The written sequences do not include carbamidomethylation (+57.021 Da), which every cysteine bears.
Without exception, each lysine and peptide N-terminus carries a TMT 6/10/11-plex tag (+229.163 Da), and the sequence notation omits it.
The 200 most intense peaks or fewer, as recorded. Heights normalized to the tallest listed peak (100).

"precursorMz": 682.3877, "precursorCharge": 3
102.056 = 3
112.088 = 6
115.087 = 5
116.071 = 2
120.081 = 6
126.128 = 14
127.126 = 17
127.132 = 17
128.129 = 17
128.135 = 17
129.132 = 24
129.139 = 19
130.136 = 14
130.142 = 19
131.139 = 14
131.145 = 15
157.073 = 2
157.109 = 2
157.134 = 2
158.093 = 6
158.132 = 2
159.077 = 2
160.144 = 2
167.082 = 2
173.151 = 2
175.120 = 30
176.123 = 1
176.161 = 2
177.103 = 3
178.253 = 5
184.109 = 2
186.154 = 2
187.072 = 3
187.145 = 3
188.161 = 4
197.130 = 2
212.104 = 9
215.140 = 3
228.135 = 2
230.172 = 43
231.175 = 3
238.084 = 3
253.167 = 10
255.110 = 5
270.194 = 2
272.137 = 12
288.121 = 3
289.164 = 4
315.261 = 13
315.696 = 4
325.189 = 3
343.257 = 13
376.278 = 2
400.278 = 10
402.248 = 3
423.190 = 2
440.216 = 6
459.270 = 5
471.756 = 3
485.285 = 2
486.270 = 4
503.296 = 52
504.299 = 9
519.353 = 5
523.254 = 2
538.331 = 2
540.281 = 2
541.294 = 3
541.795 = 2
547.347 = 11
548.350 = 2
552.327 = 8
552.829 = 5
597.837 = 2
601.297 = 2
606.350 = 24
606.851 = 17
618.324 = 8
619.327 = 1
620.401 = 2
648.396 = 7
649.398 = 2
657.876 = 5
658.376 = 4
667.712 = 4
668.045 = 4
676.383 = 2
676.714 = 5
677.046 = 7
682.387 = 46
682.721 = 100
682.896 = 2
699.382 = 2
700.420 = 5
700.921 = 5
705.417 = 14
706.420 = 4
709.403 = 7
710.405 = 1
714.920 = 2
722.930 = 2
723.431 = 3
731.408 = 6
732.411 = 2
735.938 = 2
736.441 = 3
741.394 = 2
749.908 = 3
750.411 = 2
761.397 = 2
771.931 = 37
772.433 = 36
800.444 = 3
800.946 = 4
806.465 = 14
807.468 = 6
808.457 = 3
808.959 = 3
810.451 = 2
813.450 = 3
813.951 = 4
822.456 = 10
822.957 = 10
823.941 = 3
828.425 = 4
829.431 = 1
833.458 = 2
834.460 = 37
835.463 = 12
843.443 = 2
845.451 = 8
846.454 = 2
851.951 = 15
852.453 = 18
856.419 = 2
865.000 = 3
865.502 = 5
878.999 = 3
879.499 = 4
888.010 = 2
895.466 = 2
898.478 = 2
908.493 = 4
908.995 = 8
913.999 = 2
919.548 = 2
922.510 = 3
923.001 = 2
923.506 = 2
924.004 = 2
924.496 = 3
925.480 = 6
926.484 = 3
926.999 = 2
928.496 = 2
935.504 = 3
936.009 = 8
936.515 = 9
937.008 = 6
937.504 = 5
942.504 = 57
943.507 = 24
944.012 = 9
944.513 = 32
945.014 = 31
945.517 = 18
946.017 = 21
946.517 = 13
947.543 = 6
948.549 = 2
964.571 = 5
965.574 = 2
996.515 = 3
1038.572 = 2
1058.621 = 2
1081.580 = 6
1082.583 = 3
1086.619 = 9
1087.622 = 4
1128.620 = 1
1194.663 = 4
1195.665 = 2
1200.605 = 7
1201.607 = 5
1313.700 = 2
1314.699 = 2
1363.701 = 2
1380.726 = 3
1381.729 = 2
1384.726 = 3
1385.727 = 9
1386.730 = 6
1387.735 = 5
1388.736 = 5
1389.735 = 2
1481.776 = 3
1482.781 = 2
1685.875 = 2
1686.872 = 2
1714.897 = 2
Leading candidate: IGFTGELRPNLDTLNR
Confidence: 0.99
PTMs: only the fixed ones | Formula: C87[13C]4H150N25[15N]O27 | Cleavages seen: 15 of 15 | Protein: N-acetyltransferase (Dhaf_1571, B8FP96) | Residues: 19-34 | Species: Desulfitobacterium hafniense | Observed mass: 2044.141 Da | Order not shown by the fragments: none
Peak labels:
102.06	imm E
112.09	imm R-NH3
120.08	imm F
126.13	tag reporter
127.13	tag reporter
127.13	tag reporter
128.13	tag reporter
128.14	tag reporter
129.13	tag reporter
129.14	tag reporter
130.14	tag reporter
130.14	tag reporter
131.14	tag reporter
131.15	tag reporter
157.11	y1-H2O
158.09	y1-NH3
159.08	int. TG
175.12	y1
176.12	y1 13C
184.11	int. PN-CO
187.07	int. GE
187.15	int. TL-CO
197.13	int. TL-H2O
212.10	int. PN
215.14	int. TL
228.14	int. NL
230.17	whole tag
231.18	whole tag 13C
270.19	int. LR
272.14	y2-NH3
288.12	int. TGE
289.16	y2
315.26	a1
325.19	int. PNL
343.26	b1
400.28	b2
402.25	y3
440.22	int. PNLD
471.76	y8++
485.29	y4-H2O
486.27	y4-NH3
503.30	y4
504.30	y4 13C
519.35	a3
541.29	y9-NH3++
541.80	y9-NH3++ 13C
547.35	b3
548.35	b3 13C
552.33	b8++
552.83	b8++ 13C
597.84	y10-NH3++
601.30	y5-NH3
606.35	y10++
606.85	y10++ 13C
618.32	y5
619.33	y5 13C
620.40	a4
648.40	b4
649.40	b4 13C
657.88	b10++
658.38	b10++ 13C
676.38	p-H2O+++
676.71	p-NH3+++
677.05	p-NH3+++ 13C
682.39	p+++
682.72	p+++ 13C
699.38	y12++
705.42	b5
706.42	b5 13C
731.41	y6
732.41	y6 13C
741.39	y13-NH3++
749.91	y13++
750.41	y13++ 13C
771.93	b12++
772.43	b12++ 13C
806.47	a6
807.47	a6 13C
813.45	b13-H2O++
813.95	b13-H2O++ 13C
822.46	b13++
822.96	b13++ 13C
828.43	y7-NH3
829.43	y7-NH3 13C
834.46	b6
835.46	b6 13C
843.44	y15-NH3++
845.45	y7
846.45	y7 13C
851.95	y15++
852.45	y15++ 13C
879.00	b14++
879.50	b14++ 13C
919.55	a7
924.50	y8-H2O
925.48	y8-NH3
926.48	y8-NH3 13C
942.50	y8
943.51	y8 13C
947.54	b7
948.55	b7 13C
1081.58	y9-NH3
1082.58	y9-NH3 13C
1086.62	b8-NH3
1087.62	b8-NH3 13C
1194.66	y10-NH3
1195.67	y10-NH3 13C
1380.73	y12-NH3
1381.73	y12-NH3 13C
1481.78	y13-NH3
1482.78	y13-NH3 13C
1685.88	y15-NH3
1686.87	y15-NH3 13C

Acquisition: In terms of species, the sample is from Desulfitobacterium hafniense DCB-2. Conditions of this sample: strain: DCB-2; material: cells; extract: OFF-Gel peptide fraction; fraction: 07. Proteolysis was carried out with trypsin. Acquired on Orbitrap Fusion Lumos with HCD.